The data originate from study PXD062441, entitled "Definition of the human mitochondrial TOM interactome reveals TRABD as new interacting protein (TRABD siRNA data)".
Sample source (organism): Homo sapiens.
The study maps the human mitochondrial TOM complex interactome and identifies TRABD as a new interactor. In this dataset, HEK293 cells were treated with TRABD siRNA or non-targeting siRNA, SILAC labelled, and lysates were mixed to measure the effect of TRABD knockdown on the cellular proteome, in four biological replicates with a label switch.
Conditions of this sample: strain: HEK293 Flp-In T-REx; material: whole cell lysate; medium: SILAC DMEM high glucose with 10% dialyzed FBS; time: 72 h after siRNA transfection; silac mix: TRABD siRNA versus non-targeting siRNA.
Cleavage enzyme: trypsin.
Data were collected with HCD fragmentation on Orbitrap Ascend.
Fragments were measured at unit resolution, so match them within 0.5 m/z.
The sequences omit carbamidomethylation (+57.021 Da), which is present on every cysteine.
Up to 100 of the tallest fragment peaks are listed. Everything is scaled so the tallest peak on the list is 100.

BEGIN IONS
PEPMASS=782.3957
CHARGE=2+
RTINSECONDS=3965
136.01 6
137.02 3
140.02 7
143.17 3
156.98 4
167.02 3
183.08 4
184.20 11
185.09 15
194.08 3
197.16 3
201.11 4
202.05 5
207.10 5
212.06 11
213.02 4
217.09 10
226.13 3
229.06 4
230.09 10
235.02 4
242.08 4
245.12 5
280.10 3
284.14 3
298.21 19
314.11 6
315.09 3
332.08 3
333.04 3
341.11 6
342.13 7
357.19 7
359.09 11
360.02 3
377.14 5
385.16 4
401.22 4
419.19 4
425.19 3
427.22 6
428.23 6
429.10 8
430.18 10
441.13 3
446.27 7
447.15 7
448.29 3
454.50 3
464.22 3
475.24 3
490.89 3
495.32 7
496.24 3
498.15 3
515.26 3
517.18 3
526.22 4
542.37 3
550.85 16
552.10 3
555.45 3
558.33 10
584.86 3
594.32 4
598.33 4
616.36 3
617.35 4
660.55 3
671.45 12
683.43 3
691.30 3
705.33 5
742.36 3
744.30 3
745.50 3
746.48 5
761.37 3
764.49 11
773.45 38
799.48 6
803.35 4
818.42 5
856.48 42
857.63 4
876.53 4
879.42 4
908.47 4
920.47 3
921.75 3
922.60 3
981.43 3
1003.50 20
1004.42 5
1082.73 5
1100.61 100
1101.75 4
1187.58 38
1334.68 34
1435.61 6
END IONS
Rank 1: QTFSPFGQIMEIR(+10.01), 99%
Error: -1.4 ppm
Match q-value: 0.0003
Order not fixed by the main ion series: Q1-T2
Ions assigned: {"185.09": "y1 +R(+10.01)", "298.21": "y2 +I", "427.22": "y3 +E", "558.33": "y4 +M", "671.45": "y5 +I", "799.48": "y6 +Q", "856.48": "y7 +G", "1003.50": "y8 +F", "1100.61": "y9 +P", "550.85": "y9^2", "1187.58": "y10 +S", "594.32": "y10^2", "1334.68": "y11 +F", "230.09": "b2 +QT", "377.14": "b3 +F", "464.22": "b4 +S", "212.06": "b2-H2O", "359.09": "b3-H2O", "446.27": "b4-H2O", "447.15": "b4-NH3", "691.30": "b6-NH3", "202.05": "a2", "773.45": "parent-H2O^2", "360.02": "b3-H2O isotope", "857.63": "y7 isotope", "1004.42": "y8 isotope", "1101.75": "y9 isotope"}